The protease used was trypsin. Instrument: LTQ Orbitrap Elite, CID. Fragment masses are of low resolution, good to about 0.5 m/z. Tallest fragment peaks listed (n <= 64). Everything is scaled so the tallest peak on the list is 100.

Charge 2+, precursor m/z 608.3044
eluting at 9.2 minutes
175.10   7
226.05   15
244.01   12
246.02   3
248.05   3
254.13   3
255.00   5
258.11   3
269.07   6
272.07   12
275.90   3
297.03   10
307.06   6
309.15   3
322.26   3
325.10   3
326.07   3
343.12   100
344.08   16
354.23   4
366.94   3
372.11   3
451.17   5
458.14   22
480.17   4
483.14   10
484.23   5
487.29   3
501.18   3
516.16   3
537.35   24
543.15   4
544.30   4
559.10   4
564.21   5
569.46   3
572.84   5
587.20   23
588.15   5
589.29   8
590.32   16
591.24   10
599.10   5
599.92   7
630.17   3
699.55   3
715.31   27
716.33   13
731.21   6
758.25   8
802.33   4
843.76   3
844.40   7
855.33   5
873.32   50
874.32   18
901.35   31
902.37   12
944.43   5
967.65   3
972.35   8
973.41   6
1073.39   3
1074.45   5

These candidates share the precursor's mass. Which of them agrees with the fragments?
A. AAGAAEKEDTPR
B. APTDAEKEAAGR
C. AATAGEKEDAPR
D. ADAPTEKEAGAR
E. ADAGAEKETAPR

AATAGEKEDAPR, listed as C. Matching the b and y ions to the spectrum gives 9 for A, 2 for B, 19 for C, 5 for D and 11 for E.

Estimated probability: 0.99
Annotation: {"y3": 343.12, "b9": 873.32, "y8": 901.35, "y6": 715.31, "y10++": 537.35, "y5": 587.20, "y4": 458.14, "b9 isotope": 874.32, "b3-H2O": 226.05, "y6 isotope": 716.33, "y2": 272.07, "b3": 244.01, "y8 isotope": 902.37, "b6-H2O": 483.14, "b4-H2O": 297.03, "y9": 972.35, "b8": 758.25, "y1": 175.10, "y7": 844.40, "y9 isotope": 973.41, "b10": 944.43, "y2-NH3": 255.00, "b9-H2O": 855.33, "y5 isotope": 588.15, "y11++": 572.84, "y8++": 451.17, "b6-H2O isotope": 484.23, "b5-H2O": 354.23, "y3-NH3": 326.07, "y2-H2O": 254.13, "b5": 372.11, "y3-H2O": 325.10, "y10": 1073.39, "b6": 501.18}